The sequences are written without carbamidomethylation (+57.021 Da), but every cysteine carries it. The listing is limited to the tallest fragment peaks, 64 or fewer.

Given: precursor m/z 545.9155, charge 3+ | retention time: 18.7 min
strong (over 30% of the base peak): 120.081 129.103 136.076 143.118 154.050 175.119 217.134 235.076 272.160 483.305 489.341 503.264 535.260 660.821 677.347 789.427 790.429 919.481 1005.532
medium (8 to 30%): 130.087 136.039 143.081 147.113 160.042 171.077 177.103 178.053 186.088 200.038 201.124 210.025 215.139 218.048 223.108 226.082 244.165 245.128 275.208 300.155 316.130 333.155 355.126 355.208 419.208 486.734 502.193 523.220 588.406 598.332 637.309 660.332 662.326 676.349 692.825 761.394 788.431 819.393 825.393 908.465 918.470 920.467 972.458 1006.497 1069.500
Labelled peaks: immonium F = 120.081, immonium Y = 136.076, b(2)-CH4SO = 171.077, y(1) = 175.119, b(2) = 235.076, int QGF = 333.155, y(3)-CH4SO = 355.208, y(3) = 419.208, y(4)-CH4SO = 483.305, y(7)^2 = 486.734, y(8)-CH4SO^2 = 503.264, int PFYD = 523.220, y(8)^2 = 535.260, y(5)-CH4SO = 598.332, y(10)^2 = 637.309, y(5) = 662.326, y(11)-NH3^2 = 692.825, y(6)-CH4SO = 761.394, y(6) = 825.393, y(7)-CH4SO = 908.465, y(7) = 972.458, y(8) = 1069.500
Top candidate: SM[+15.9949]QGFPFYDKPM[+15.9949]R
Confidence in the match: almost certain
Mods: oxidation on M2 and oxidation on M12
Formula: C73H106N18O21S2
Calculated monoisotopic mass: 1634.7221 Da
Mass error: +1.5 ppm
Share of listed intensity explained: 36%
Cleavages seen: 8 of 12
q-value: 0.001
Observed mass: 1634.725 Da

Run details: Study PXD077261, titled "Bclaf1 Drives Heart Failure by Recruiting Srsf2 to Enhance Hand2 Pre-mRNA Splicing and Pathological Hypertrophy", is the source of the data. The sample derives from Mus musculus. Sample conditions: extract: gel band, in-gel tryptic digest. The digesting enzyme was trypsin. Instrument: Q Exactive (fragmentation by HCD).